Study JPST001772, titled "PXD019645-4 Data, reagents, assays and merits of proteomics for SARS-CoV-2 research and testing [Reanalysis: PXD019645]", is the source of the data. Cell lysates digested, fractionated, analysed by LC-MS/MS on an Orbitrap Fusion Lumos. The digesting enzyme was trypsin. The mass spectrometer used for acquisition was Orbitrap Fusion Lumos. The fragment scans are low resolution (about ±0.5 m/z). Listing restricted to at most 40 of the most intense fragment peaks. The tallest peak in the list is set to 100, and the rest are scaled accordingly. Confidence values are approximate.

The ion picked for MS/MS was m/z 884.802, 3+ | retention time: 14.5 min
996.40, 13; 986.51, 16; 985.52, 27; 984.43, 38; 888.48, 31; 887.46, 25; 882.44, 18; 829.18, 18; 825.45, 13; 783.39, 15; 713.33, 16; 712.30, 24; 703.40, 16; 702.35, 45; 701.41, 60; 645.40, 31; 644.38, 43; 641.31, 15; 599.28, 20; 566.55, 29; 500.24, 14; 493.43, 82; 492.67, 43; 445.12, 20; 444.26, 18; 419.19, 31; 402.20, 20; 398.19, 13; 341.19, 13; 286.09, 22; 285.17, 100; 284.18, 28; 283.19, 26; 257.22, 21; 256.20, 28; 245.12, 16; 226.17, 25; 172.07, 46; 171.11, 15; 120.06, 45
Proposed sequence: NGLLVIRDDPEGLEFPWGPKPFR
Conf.: 90%
PTMs: none | Elemental formula: C124H186N32O33 | Calculated mass: 2651.3860 Da | Matched intensity: 45% | Bonds covered: 10 of 22 | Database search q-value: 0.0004 | Order taken from the database: N1-G2, V5-D9, P10-E14, P19-K20, P21-R23
Marked peaks:
996.40, 13 "?"; 986.51, 16 "?"; 985.52, 27 "y8+ iso1"; 984.43, 38 "y8+"; 888.48, 31 "?"; 887.46, 25 "y7+"; 882.44, 18 "?"; 829.18, 18 "y14++"; 825.45, 13 "?"; 783.39, 15 "?"; 713.33, 16 "?"; 712.30, 24 "?"; 703.40, 16 "?"; 702.35, 45 "?"; 701.41, 60 "y6+"; 645.40, 31 "?"; 644.38, 43 "y5+"; 641.31, 15 "?"; 599.28, 20 "?"; 566.55, 29 "y9++"; 500.24, 14 "?"; 493.43, 82 "?"; 492.67, 43 "?"; 445.12, 20 "?"; 444.26, 18 "y7++"; 419.19, 31 "y3+"; 402.20, 20 "y3-NH3+"; 398.19, 13 "b4+"; 341.19, 13 "?"; 286.09, 22 "?"; 285.17, 100 "b3+"; 284.18, 28 "?"; 283.19, 26 "?"; 257.22, 21 "?"; 256.20, 28 "?"; 245.12, 16 "?"; 226.17, 25 "?"; 172.07, 46 "b2+"; 171.11, 15 "?"; 120.06, 45 "immonium F"